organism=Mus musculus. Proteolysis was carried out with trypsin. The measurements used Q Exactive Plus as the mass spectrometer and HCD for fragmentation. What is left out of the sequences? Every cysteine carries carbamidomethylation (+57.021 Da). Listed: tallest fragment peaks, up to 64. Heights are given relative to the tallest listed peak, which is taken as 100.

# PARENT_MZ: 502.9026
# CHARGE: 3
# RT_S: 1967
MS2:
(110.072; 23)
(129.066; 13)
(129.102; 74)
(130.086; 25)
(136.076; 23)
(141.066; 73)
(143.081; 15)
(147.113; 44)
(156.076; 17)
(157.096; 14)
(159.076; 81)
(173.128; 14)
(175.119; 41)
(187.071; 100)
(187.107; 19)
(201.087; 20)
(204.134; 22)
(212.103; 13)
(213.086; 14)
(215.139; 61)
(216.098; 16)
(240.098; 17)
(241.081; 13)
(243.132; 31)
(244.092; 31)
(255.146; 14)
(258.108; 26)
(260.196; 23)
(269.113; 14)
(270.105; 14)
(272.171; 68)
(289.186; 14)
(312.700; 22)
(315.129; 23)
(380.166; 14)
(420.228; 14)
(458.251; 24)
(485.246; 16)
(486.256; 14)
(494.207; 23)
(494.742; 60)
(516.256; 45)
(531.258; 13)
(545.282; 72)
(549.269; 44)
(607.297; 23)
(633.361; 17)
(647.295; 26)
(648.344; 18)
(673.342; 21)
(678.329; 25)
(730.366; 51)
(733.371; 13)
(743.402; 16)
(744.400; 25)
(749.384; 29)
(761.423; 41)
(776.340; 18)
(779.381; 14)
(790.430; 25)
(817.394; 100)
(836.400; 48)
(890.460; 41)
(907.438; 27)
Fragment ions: 156.076 [y1], 380.166 [y3], 494.207 [y4], 607.297 [y5], 678.329 [y6], 779.381 [y7], 836.400 [y8], 907.438 [y9], 187.071 [b2], 159.076 [a2], 240.098 [int(GEA-H2O)], 244.092 [int(GGE)], 258.108 [int(GEA)], 315.129 [int(GGEA)], 110.072 [imm(H)]
Suggested sequence: ADVGGEAAGTAINHSH, 99%
Theoretical neutral mass: 1505.6859 Da | Mass error: +0.1 ppm | Explained intensity: 25% | Cleavages seen: 9 of 15 | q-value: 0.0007 | Protein: BTB/POZ domain-containing protein 17 (Btbd17, Q9DB72) | Termini: one end was not made by the enzyme | Residues the ladder does not order: A1-D2, V3-A7, H14-S15